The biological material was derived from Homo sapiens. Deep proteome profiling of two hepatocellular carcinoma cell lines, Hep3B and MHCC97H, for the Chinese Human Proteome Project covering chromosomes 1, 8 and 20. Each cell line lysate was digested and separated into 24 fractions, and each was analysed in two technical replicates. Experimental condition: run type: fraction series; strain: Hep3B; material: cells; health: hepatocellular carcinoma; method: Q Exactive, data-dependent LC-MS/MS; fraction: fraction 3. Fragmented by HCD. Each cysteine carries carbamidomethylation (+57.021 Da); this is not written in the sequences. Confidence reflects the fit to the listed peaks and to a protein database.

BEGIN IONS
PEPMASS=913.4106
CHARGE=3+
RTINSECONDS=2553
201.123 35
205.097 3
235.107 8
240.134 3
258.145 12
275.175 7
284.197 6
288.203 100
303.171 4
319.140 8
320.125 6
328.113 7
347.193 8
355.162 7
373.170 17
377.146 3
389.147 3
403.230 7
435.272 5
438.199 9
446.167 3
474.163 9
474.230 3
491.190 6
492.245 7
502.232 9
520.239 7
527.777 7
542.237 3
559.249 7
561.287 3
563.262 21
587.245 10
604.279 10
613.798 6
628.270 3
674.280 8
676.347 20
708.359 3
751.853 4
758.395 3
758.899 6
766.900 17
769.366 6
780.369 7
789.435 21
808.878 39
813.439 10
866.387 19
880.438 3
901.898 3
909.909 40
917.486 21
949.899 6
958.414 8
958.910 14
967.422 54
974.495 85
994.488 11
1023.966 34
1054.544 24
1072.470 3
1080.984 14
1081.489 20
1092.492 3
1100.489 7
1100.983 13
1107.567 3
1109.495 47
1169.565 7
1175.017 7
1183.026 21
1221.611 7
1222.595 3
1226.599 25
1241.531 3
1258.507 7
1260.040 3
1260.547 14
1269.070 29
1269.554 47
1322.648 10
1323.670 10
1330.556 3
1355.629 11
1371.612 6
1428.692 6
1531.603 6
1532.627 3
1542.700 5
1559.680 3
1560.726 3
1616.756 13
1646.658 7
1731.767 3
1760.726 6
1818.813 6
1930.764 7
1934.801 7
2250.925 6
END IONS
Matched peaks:
* 288.203 = y2
* 967.422 = y17++
* 1109.495 = y20++
* 909.909 = y16++
* 808.878 = y14++
* 201.123 = b2
* 1023.966 = y18++
* 1269.070 = y23++
* 1226.599 = y10
* 1054.544 = y8
* 563.262 = y4
* 917.486 = y7
* 1183.026 = y21++
* 789.435 = y6
* 1081.489 = y19++ 13C
* 676.347 = y5
* 866.387 = y15++
* 373.170 = b4
* 1260.547 = y23-NH3++
* 958.910 = y17-NH3++
* 1080.984 = y19++
* 1100.983 = y20-NH3++
* 1616.756 = y14
* 258.145 = b3
* 1355.629 = y11
* 502.232 = b5-H2O
* 319.140 = int(FGN)
* 958.414 = y17-H2O++
* 674.280 = b7-NH3
* 492.245 = a5
* 559.249 = b6-H2O
* 780.369 = y13++
* 520.239 = b5
* 403.230 = y3
* 527.777 = y8++
* 355.162 = b4-H2O
* 1169.565 = y9
* 1100.489 = y20-H2O++
* 1930.764 = b19-H2O
* 320.125 = int(GDF)
* 1818.813 = y16
* 613.798 = y10++
* 1542.700 = y13-NH3
* 751.853 = y12++
* 1072.470 = y19-NH3++
* 389.147 = int(LCD)
* 1731.767 = y15
* 377.146 = int(GDFG)
* 205.097 = int(FG)
* 240.134 = b3-H2O
* 1260.040 = y23-H2O++
Peptide call: SIGDFGNLDSDGGFEGDHQLLCDIR with an M+1 precursor
ID confidence: high
Not ruled out: nothing close
Modifications: only the fixed ones
Calculated mass: 2736.2086 Da
Protein match: Nucleoporin Nup43 (NUP43, Q8NFH3)
Residues: 48-72
Taxon: Homo sapiens
Observed mass: 2737.210 Da (M+1 peak)